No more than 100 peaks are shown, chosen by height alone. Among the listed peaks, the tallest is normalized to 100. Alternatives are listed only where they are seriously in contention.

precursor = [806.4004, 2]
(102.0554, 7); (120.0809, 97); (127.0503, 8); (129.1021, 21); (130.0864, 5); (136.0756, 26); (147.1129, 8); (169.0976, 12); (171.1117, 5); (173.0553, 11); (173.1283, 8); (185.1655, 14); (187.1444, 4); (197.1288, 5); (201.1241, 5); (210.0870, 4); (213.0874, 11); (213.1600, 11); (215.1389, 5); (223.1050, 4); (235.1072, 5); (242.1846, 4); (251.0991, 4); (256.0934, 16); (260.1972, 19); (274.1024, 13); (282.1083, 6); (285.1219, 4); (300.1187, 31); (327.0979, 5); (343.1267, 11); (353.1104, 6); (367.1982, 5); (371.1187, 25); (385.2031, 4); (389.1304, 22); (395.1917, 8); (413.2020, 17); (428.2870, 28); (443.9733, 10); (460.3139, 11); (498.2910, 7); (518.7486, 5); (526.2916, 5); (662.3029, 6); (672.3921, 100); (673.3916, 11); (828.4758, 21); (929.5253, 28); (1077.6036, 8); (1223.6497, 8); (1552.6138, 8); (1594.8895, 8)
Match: N(deam)GTDFFTGVPDSLLK
Chance of being right: 98%
Close rivals: none
PTMs: deamidation on N1
Calculated monoisotopic mass: 1610.7828 Da
Precursor mass error: +2.1 ppm
Matched intensity: 68%
Cleavages seen: 9 of 14
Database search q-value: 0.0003
Source protein: Phosphonopyruvate decarboxylase (aepY, A0AAE6M8U1)
Measured neutral mass: 1610.786 Da
Fragment matches: [(120.0809, "Imm-F"), (129.1021, "y1-H2O"), (130.0864, "y1-NH3"), (147.1129, "y1"), (173.0553, "b2"), (173.1283, "int. SL-CO"), (197.1288, "int. VP"), (201.1241, "int. SL"), (213.0874, "int. PD"), (242.1846, "y2-H2O"), (256.0934, "b3-H2O"), (260.1972, "y2"), (274.1024, "b3"), (282.1083, "int. PDS-H2O"), (300.1187, "int. PDS"), (371.1187, "b4-H2O"), (389.1304, "b4"), (413.2020, "int. PDSL"), (460.3139, "y4"), (672.3921, "y6"), (673.3916, "y6 M+1"), (828.4758, "y8"), (929.5253, "y9"), (1223.6497, "y11")]

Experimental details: Sample details: material: cell pellet. Proteolytic enzyme: trypsin. Spectrometer: Q Exactive.